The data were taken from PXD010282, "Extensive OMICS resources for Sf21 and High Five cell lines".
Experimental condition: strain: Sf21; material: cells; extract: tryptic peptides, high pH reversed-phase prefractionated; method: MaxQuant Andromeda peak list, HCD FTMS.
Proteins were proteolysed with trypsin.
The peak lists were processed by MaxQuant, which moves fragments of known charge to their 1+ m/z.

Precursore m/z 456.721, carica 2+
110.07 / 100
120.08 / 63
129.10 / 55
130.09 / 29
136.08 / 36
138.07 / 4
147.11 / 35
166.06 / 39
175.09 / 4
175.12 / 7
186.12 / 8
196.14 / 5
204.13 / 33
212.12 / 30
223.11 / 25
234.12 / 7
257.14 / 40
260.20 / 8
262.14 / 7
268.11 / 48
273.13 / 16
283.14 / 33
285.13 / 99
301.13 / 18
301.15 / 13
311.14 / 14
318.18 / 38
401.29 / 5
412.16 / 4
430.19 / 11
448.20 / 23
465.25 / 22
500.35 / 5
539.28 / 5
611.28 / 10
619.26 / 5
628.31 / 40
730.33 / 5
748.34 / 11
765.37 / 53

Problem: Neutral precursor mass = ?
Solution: 911.427 Da, which is the difference m/z − 1.00728 multiplied by 2.

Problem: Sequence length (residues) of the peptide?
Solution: It has 7 residues.

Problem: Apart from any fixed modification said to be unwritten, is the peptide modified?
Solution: The answer is no.

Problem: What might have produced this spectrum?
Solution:
- FHYFNGK - firm

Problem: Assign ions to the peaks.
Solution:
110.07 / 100 immonium H
120.08 / 63 immonium F
129.10 / 55 y1-H2O
130.09 / 29 y1-NH3
136.08 / 36 immonium Y
138.07 / 4 none
147.11 / 35 y1
166.06 / 39 none
175.09 / 4 none
175.12 / 7 none
186.12 / 8 y2-H2O
196.14 / 5 none
204.13 / 33 y2
212.12 / 30 none
223.11 / 25 none
234.12 / 7 none
257.14 / 40 a2
260.20 / 8 none
262.14 / 7 none
268.11 / 48 none
273.13 / 16 HY-CO internal
283.14 / 33 YF-CO internal
285.13 / 99 b2
301.13 / 18 HY internal
301.15 / 13 y3-NH3
311.14 / 14 YF internal
318.18 / 38 y3
401.29 / 5 none
412.16 / 4 none
430.19 / 11 b3-H2O
448.20 / 23 b3
465.25 / 22 y4
500.35 / 5 none
539.28 / 5 none
611.28 / 10 y5-NH3
619.26 / 5 none
628.31 / 40 y5
730.33 / 5 none
748.34 / 11 y6-NH3
765.37 / 53 y6

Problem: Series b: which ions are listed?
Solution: b2 and b3.

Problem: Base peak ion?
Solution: The ion observed at m/z 110.07 is immonium H. It represents the immonium ion of histidine.

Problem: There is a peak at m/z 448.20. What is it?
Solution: m/z: 448.20 | Ion: b3 | Description: the first 3 residues (FHY), charge 1+